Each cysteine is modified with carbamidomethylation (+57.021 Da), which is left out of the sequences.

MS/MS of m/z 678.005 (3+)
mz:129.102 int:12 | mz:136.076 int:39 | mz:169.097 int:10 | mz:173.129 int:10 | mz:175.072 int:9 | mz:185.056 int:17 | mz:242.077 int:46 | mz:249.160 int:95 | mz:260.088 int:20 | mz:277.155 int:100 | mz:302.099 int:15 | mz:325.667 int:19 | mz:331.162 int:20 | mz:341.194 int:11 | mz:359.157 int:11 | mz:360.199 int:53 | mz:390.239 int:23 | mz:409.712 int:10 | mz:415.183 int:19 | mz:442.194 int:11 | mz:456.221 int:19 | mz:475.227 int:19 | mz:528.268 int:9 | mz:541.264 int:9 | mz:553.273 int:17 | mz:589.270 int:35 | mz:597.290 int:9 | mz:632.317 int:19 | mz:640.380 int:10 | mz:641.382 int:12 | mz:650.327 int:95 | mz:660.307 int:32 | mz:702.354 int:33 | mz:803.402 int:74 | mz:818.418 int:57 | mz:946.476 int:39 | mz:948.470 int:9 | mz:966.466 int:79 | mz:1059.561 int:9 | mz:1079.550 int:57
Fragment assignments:
129.102,y1-H2O
175.072,a2
185.056,b2-H2O
242.077,b3-H2O
260.088,b3
302.099,internal N[+0.9840]GE
325.667,y6++
331.162,a4
341.194,y3
359.157,b4
409.712,y8++
415.183,internal N[+0.9840]GEL
442.194,b5-H2O
456.221,y4
541.264,b6-H2O
553.273,y5
650.327,y6
818.418,y8
946.476,y10
1059.561,y11
Ranking:
- DSGVTVN[+0.9840]GELIGAPAPPN[+0.9840]GHK (confidence 0.80)
Observed mass: 2030.993 Da

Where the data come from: The sample originates from Homo sapiens. Proteins were proteolysed with trypsin. Which instrument and fragmentation? Orbitrap Fusion Lumos and HCD.